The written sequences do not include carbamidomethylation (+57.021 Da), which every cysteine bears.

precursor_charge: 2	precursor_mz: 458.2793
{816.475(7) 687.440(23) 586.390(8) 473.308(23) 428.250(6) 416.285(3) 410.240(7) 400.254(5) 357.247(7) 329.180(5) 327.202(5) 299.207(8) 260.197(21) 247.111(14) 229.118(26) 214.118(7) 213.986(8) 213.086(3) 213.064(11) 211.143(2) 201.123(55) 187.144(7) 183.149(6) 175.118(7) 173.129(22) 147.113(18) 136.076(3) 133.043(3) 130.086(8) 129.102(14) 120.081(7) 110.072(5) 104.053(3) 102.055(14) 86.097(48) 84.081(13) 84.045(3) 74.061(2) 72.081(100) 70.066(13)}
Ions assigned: [(147.113, "y1 +K"), (260.197, "y2 +L"), (416.285, "y4 +GV"), (473.308, "y5 +G"), (586.390, "y6 +L"), (687.440, "y7 +T"), (816.475, "y8 +E"), (229.118, "b2 +VE"), (129.102, "y1-H2O"), (130.086, "y1-NH3"), (201.123, "a2"), (214.118, "internal GGV"), (327.202, "internal LGGV"), (329.180, "internal TLGG"), (72.081, "immonium V"), (74.061, "immonium T"), (84.045, "immonium E-H2O"), (84.081, "immonium K-NH3"), (86.097, "immonium L/I"), (102.055, "immonium E")]
Candidates, best first: {"VETLGGVLK": "99%"}
PTMs: none; Calculated monoisotopic mass: 914.5437 Da; Share of listed intensity explained: 73%; Backbone bonds with an ion: 7 of 8; Source protein: Sushi, von Willebrand factor type A, EGF and pentraxin domain-containing protein 1 (DPMN_082738, A0A9D3Y9T2); Location: 61-69; Protein's organism: Dreissena polymorpha; Order taken from the database: G6-V7

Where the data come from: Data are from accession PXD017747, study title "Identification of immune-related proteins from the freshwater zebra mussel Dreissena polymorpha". The specimen is from Dreissena polymorpha. Cleavage enzyme: trypsin. For these measurements the instrument was Q Exactive HF.